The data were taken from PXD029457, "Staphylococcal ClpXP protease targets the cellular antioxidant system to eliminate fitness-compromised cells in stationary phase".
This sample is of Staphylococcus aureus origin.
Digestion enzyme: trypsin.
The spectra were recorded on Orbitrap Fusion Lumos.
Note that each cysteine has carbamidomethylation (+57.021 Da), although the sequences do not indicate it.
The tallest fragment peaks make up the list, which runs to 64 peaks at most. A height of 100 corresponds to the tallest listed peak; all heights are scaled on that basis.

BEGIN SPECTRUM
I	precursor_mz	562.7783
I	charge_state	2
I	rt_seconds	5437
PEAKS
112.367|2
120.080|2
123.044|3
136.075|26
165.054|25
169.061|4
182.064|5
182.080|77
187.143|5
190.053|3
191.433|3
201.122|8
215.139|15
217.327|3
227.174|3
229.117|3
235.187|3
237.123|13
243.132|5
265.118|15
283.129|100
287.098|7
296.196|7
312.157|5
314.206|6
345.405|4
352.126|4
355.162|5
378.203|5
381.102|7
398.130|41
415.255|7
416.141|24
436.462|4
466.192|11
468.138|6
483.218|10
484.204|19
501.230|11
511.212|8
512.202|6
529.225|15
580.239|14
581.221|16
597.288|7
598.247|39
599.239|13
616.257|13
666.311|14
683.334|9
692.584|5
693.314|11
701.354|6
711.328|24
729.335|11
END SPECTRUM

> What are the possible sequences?
EGNDISIITY 99%

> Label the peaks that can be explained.
182.08: y1
283.13: y2
416.14: b4
529.23: b5
616.26: b6
729.34: b7
265.12: y2-H2O
378.20: y3-H2O
169.06: b2-H2O
398.13: b4-H2O
511.21: b5-H2O
512.20: b5-NH3
598.25: b6-H2O
711.33: b7-H2O
501.23: a5
187.14: internal IT-CO
201.12: internal IS
215.14: internal IT
227.17: internal II
229.12: internal DI
287.10: internal GND
296.20: internal ISI-H2O
314.21: internal ISI
415.26: internal SIIT
136.08: imm(Y)

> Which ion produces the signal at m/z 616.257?
m/z 616.257 is assigned as b6, that is, the first 6 residues (EGNDIS), charge 1+.

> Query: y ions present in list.
y1 and y2.

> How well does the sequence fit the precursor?
Calculated m/z: 562.7771; error: +2.1 ppm.

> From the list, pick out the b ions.
b4, b5, b6 and b7.